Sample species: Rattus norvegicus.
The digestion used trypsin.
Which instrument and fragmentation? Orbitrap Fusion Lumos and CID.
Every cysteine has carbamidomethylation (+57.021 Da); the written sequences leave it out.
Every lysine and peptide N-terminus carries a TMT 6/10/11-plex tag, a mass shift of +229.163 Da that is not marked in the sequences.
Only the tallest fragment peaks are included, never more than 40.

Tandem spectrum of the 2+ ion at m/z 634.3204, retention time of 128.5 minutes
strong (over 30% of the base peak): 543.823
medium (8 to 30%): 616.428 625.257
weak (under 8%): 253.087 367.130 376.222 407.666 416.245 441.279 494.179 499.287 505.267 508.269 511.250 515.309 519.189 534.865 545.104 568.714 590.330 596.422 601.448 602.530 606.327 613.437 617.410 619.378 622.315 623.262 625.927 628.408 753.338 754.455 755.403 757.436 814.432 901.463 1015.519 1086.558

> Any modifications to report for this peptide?
No.

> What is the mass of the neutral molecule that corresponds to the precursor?
Take the m/z, subtract 1.00728, multiply what remains by 2, and you get 1266.626 Da.

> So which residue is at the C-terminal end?
Tyrosine (Y)

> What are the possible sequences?
1) GEVLEGSNAY, probability 99%

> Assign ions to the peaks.
y7: 753.338
b2 +GE: 416.245
b3 +V: 515.309
b4 +L: 628.408
b5 +E: 757.436
b6 +G: 814.432
b7 +S: 901.463
b8 +N: 1015.519
b9 +A: 1086.558
y5-17: 494.179

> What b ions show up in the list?
b2, b3, b4, b5, b6, b7, b8 and b9.

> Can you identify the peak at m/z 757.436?
At m/z 757.436: b5, corresponding to the first 5 residues (GEVLE), charge 1+.

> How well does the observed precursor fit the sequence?
Compared with the calculated m/z (634.3220), the error amounts to -2.6 ppm.